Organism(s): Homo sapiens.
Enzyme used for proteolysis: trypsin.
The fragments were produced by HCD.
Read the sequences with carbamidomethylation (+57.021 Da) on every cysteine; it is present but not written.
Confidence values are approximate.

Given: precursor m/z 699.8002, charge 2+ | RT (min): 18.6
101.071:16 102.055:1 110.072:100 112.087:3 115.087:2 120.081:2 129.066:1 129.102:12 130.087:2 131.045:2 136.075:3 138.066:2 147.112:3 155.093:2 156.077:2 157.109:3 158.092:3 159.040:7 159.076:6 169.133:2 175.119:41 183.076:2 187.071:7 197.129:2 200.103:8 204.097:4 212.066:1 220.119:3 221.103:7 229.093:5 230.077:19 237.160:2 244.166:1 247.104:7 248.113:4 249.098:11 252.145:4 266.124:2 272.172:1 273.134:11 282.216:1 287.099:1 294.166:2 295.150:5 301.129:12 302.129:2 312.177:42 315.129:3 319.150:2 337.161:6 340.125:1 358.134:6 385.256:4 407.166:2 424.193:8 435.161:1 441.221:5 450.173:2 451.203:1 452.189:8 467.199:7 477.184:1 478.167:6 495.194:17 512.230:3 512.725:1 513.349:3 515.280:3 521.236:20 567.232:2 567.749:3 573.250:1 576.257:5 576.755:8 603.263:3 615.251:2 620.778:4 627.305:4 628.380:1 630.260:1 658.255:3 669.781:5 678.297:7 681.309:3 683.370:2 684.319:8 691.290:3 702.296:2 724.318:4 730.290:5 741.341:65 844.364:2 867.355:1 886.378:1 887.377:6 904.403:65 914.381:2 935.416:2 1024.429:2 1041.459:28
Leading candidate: (carb)-DAQHYGGWEHR (almost certain)
Modifications: carbamylation on the N-terminus | Chemical formula: C60H79N21O19 | Calculated monoisotopic mass: 1397.5861 Da | Explained intensity: 76% | Backbone bonds with an ion: 9 of 10 | Source protein: Neutral alpha-glucosidase AB (GANAB, Q14697) | Position in protein: 559-569 | Order taken from the database: G7-W8
Peak labels:
y_1+ 175.119
y_2+ 312.177
y_3+ 441.221
y_5+ 684.319
y_6+ 741.341
y_7+ 904.403
y_8+ 1041.459
y_8++ 521.236
y_10++ 620.778
b_1+ 159.040
b_2+ 230.077
b_3+ 358.134
b_4+ 495.194
b_5+ 658.255
y_1-H2O+ 157.109
y_1-NH3+ 158.092
y_2-H2O+ 294.166
y_2-NH3+ 295.150
y_3-NH3+ 424.193
y_6-NH3+ 724.318
y_7-NH3+ 887.377
y_8-NH3+ 1024.429
y_8-H2O++ 512.230
y_8-NH3++ 512.725
y_9-H2O++ 576.257
y_9-NH3++ 576.755
b_2-H2O+ 212.066
b_3-H2O+ 340.125
b_4-H2O+ 477.184
b_4-NH3+ 478.167
a_1+ 131.045
a_4+ 467.199
a_5+ 630.260
prec-NH3++ 691.290
AQ internal 200.103
QH internal 266.124
HY-CO internal 273.134
HY internal 301.129
AQH internal 337.161
immonium Q 101.071
immonium E 102.055
immonium H 110.072
immonium R-NH3 112.087
immonium Y 136.075